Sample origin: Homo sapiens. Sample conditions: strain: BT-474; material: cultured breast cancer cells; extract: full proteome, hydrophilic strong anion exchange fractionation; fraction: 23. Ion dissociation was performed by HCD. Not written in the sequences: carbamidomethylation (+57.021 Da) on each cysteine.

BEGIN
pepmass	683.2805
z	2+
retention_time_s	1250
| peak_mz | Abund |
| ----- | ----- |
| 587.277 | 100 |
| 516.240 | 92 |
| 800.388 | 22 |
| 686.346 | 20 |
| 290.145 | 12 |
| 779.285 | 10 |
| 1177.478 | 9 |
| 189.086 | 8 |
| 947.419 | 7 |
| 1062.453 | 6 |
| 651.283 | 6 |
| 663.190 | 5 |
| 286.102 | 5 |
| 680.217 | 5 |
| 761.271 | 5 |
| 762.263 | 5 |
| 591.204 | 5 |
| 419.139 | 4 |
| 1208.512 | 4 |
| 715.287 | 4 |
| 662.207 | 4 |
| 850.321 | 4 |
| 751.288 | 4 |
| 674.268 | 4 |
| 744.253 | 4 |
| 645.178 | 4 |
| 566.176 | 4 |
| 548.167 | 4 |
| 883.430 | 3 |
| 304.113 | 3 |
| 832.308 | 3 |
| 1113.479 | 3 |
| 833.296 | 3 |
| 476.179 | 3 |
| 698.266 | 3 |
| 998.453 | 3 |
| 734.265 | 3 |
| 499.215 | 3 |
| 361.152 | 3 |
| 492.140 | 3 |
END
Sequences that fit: {"TSDDM(+15.99)NVAPEDR": 0.99}
Chemical formula: C52H84N16O25S
Calculated monoisotopic mass: 1364.5514 Da
Bonds covered: 8 of 11
Fragment annotation: 587.277: y5, 516.240: y4, 800.388: y7, 686.346: y6, 290.145: y2, 779.285: b7, 1177.478: y10, 189.086: b2, 947.419: y8, 1062.453: y9, 651.283: p-CH4SO++, 663.190: b6-NH3, 286.102: b3-H2O, 680.217: b6, 761.271: b7-H2O, 762.263: b7-NH3, 419.139: b4, 715.287: b7-CH4SO, 662.207: b6-H2O, 850.321: b8, 751.288: a7, 566.176: b5, 548.167: b5-H2O, 883.430: y8-CH4SO, 304.113: b3, 832.308: b8-H2O, 1113.479: y10-CH4SO, 833.296: b8-NH3, 476.179: internal DM(+15.99)NV, 998.453: y9-CH4SO, 499.215: y4-NH3, 361.152: internal M(+15.99)NV, 492.140: internal DDM(+15.99)N